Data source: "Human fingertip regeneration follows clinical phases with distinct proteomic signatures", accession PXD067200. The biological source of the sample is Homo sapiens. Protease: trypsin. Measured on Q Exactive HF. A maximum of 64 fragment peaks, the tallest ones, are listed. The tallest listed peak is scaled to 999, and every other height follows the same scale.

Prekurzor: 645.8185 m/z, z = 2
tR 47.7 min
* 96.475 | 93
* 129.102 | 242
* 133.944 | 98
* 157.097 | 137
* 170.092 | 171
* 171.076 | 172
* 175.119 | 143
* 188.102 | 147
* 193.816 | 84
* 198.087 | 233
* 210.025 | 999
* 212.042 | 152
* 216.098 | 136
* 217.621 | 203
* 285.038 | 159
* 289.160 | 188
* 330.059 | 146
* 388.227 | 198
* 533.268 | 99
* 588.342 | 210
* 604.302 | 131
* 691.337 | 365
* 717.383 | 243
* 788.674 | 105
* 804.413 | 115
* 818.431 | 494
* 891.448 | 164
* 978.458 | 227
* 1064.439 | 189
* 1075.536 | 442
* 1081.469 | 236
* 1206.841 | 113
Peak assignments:
175.119  y(1) +R
533.268  y(5)
604.302  y(6) +A
691.337  y(7) +S
804.413  y(8) +L
891.448  y(9) +S
1075.536  y(11) +PS
216.098  b(2) +QS
198.087  b(2)-H2O
188.102  a(2)
ID: QSPSSLSASVGDR, high
Modified residues: none
Formula: C51H87N17O22
Mass error: +1.0 ppm
Intensity explained: 29%
Bond coverage: 7 of 12
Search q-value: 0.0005
Observed mass: 1289.622 Da
Cleavage: one end was not made by the enzyme